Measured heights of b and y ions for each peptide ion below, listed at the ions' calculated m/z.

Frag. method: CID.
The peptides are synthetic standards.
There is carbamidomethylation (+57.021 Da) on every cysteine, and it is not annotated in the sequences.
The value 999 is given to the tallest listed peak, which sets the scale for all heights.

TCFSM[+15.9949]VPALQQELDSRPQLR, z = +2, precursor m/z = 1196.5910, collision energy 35
• 513.314 — 111 y(4);
• 756.448 — 999 y(6);
• 825.950 — 55 y(14)++;
• 984.559 — 55 y(8);
• 1151.522 — 55 b(10);
• 1636.734 — 222 b(14)

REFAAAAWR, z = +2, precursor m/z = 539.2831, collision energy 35
• 175.119 — 220 y(1);
• 252.140 — 10 y(4)++;
• 286.151 — 70 b(2);
• 287.658 — 20 y(5)++;
• 288.150 — 20 b(5)++;
• 323.669 — 20 b(6)++;
• 359.188 — 10 b(7)++;
• 361.198 — 60 y(2);
• 432.235 — 70 y(3);
• 433.219 — 50 b(3);
• 452.227 — 30 b(8)++;
• 461.233 — 10 y(8)++;
• 503.272 — 90 y(4);
• 504.257 — 70 b(4);
• 574.310 — 110 y(5);
• 575.294 — 150 b(5);
• 645.347 — 190 y(6);
• 646.331 — 350 b(6);
• 717.368 — 999 b(7);
• 792.415 — 559 y(7);
• 903.447 — 539 b(8);
• 921.458 — 490 y(8)

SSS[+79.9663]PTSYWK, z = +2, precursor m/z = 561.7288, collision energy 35
• 175.071 — 240 b(2);
• 333.192 — 210 y(2);
• 342.070 — 190 b(3);
• 342.671 — 20 y(5)++;
• 391.198 — 140 y(6)++;
• 439.122 — 10 b(4);
• 474.697 — 130 y(7)++;
• 496.255 — 240 y(3);
• 518.213 — 290 y(8)++;
• 540.170 — 80 b(5);
• 583.287 — 180 y(4);
• 627.202 — 10 b(6);
• 684.335 — 50 y(5);
• 781.388 — 999 y(6);
• 790.266 — 30 b(7);
• 948.386 — 450 y(7);
• 976.345 — 50 b(8)

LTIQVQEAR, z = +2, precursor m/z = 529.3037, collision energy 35
• 175.119 — 50 y(1);
• 215.139 — 220 b(2);
• 246.156 — 130 y(2);
• 328.223 — 20 b(3);
• 365.696 — 40 y(6)++;
• 375.199 — 290 y(3);
• 422.238 — 999 y(7)++;
• 456.282 — 220 b(4);
• 472.762 — 150 y(8)++;
• 503.257 — 899 y(4);
• 555.350 — 220 b(5);
• 602.326 — 969 y(5);
• 683.409 — 100 b(6);
• 730.384 — 989 y(6);
• 812.451 — 70 b(7);
• 843.468 — 679 y(7);
• 883.488 — 60 b(8);
• 944.516 — 60 y(8)